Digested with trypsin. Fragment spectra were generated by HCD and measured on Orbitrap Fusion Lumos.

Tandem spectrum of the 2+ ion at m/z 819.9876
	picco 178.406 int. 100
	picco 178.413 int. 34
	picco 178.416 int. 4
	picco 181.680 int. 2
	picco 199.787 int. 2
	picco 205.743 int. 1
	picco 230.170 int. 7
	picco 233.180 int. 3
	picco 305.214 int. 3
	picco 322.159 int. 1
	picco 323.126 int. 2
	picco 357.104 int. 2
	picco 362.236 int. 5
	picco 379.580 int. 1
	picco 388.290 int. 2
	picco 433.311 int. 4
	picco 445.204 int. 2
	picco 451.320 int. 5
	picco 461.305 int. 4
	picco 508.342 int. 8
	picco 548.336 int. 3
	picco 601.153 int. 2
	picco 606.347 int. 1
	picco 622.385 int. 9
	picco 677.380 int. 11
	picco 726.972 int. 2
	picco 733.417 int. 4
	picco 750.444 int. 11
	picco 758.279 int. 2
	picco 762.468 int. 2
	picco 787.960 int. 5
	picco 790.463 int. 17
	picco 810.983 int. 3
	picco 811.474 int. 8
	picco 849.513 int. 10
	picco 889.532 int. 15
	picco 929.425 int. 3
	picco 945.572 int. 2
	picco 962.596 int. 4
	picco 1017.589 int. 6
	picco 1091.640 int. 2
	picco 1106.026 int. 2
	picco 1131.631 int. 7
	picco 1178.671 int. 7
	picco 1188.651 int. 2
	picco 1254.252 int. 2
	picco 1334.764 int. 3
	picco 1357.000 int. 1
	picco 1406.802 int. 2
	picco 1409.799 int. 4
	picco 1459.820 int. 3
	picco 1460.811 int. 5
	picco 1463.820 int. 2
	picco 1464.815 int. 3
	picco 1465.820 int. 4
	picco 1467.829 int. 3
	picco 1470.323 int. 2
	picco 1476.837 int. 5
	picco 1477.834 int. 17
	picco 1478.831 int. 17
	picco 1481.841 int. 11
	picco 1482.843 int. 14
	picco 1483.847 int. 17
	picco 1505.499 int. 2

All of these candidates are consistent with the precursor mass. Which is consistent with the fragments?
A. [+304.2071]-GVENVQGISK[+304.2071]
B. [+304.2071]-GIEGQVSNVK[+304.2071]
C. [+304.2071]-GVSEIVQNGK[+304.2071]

Answer: C
Matches among the b and y ions: 5 for A, 3 for B and 17 for C.

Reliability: 99%
Fragment matches: 305.21 is intact tag, 362.24 is b1+, 433.31 is a2+, 451.32 is y1+, 461.31 is b2+, 508.34 is y2+, 548.34 is b3+, 622.39 is y3+, 677.38 is b4+, 733.42 is y4-NH3+, 750.44 is y4+, 762.47 is a5+, 790.46 is b5+, 810.98 is prec-H2O++, 811.47 is prec-NH3++, 849.51 is y5+, 889.53 is b6+, 945.57 is y6-NH3+, 962.60 is y6+, 1017.59 is b7+, 1091.64 is y7+, 1131.63 is b8+, 1178.67 is y8+, 1188.65 is b9+